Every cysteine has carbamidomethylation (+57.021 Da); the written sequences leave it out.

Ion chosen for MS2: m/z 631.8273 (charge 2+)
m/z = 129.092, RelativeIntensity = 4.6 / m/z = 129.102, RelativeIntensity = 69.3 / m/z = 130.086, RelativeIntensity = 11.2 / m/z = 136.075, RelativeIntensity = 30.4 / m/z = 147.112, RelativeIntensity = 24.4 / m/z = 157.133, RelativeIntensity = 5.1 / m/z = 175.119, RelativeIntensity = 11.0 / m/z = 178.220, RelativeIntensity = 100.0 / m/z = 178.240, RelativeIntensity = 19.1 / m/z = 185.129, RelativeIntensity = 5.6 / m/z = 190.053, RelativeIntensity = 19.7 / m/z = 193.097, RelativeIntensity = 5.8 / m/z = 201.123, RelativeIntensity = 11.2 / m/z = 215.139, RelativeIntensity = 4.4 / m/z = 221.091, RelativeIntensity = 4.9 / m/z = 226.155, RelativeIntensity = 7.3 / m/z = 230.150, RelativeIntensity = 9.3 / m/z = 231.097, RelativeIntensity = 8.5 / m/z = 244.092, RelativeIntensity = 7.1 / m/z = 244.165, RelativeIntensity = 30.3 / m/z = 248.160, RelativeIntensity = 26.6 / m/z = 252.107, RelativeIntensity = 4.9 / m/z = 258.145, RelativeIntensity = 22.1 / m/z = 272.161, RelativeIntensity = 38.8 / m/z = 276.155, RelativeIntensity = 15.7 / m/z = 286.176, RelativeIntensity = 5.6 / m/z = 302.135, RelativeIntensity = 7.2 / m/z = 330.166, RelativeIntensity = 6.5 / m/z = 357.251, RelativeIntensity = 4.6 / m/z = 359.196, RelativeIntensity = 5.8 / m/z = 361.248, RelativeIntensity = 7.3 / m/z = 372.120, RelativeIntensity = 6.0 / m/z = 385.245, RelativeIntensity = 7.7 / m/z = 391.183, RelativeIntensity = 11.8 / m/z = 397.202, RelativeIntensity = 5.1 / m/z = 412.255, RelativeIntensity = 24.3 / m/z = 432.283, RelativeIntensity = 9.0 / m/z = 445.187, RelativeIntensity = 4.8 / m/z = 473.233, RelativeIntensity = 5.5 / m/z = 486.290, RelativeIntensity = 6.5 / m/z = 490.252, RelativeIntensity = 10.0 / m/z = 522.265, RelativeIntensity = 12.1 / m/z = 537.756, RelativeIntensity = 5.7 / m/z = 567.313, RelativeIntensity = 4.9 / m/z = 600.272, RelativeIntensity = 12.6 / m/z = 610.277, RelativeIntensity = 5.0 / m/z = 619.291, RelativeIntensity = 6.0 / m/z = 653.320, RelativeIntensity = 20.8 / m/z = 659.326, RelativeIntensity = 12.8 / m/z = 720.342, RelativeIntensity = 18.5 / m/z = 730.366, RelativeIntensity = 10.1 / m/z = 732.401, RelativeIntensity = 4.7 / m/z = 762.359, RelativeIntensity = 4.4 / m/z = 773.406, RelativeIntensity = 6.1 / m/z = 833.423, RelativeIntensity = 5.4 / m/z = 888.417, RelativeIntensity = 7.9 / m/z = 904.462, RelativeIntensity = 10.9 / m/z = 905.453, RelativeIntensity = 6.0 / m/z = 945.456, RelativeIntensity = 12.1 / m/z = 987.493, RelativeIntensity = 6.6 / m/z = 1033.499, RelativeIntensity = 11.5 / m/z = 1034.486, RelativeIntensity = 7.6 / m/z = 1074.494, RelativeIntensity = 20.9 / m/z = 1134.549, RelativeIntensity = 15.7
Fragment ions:
y1 +K: 147.11
y2 +E: 276.16
y3 +D: 391.18
y4 +V: 490.25
y5 +E: 619.29
y6 +T: 720.34
y7 +I: 833.42
y8 +A: 904.46
y9 +E: 1033.50
y10 +T: 1134.55
b2 +KT: 230.15
b3 +E: 359.20
b5++ +AI: 272.16
b7 +TE: 773.41
b9 +VD: 987.49
y1-H2O: 129.10
y1-NH3: 130.09
y2-H2O: 258.15
y4-NH3: 473.23
int AIT: 286.18
int TEA: 302.14
int TEV: 330.17
Matches:
#1 KTEAITEVDEK | 99%
PTMs: none
Molecular formula: C53H91N13O22
Error: -0.1 ppm
Bond coverage: 10 of 10
Protein's organism: Arabidopsis thaliana
Measured neutral mass: 1261.640 Da

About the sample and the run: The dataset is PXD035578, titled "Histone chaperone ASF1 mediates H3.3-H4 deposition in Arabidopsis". The analysed material came from Arabidopsis thaliana. Cleavage enzyme: trypsin. Fragmentation by HCD.